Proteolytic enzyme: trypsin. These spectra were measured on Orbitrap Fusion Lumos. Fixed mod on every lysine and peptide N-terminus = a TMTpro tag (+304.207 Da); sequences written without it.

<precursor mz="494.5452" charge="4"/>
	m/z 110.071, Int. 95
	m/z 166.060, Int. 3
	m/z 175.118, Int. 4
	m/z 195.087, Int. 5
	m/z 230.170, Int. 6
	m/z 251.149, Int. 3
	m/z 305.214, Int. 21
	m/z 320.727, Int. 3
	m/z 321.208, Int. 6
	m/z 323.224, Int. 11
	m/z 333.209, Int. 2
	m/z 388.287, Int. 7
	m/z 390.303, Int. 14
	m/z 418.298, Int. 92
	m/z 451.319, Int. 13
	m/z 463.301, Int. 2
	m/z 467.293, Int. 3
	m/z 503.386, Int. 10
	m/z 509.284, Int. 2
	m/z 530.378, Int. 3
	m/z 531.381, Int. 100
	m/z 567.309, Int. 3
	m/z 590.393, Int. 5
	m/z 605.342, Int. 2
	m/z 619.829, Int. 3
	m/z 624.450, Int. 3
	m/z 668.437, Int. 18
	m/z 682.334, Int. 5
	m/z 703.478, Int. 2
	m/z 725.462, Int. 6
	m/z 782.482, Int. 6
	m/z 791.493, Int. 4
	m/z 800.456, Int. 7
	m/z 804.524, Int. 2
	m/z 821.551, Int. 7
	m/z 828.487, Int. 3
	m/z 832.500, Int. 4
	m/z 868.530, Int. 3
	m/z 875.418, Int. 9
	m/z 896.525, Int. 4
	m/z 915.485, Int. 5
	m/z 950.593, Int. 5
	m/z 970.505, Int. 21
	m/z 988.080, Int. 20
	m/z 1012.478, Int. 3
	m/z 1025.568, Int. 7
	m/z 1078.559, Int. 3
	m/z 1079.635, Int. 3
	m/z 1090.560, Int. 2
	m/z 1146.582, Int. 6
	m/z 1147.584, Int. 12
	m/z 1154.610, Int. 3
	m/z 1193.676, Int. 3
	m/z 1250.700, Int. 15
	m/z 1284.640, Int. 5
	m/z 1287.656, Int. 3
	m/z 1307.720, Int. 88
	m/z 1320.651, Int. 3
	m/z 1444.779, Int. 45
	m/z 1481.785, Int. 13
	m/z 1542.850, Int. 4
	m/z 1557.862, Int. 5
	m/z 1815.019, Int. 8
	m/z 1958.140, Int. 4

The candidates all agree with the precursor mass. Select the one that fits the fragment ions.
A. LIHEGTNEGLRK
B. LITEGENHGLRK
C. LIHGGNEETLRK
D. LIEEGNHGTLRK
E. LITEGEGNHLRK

Candidate C: LIHGGNEETLRK.

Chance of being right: 99%
Marked peaks: [(451.319, "y1"), (821.551, "y4"), (950.593, "y5"), (1079.635, "y6"), (1193.676, "y7"), (1250.700, "y8"), (1307.720, "y9"), (1444.779, "y10"), (1557.862, "y11"), (418.298, "b1"), (531.381, "b2"), (668.437, "b3"), (725.462, "b4"), (782.482, "b5"), (896.525, "b6"), (1025.568, "b7"), (1154.610, "b8"), (590.393, "y2-NH3"), (703.478, "y3-NH3"), (804.524, "y4-NH3"), (390.303, "a1"), (503.386, "a2"), (868.530, "a6"), (988.080, "parent++"), (195.087, "int. HG"), (251.149, "int. IH"), (110.071, "immonium H"), (305.214, "cleaved tag")]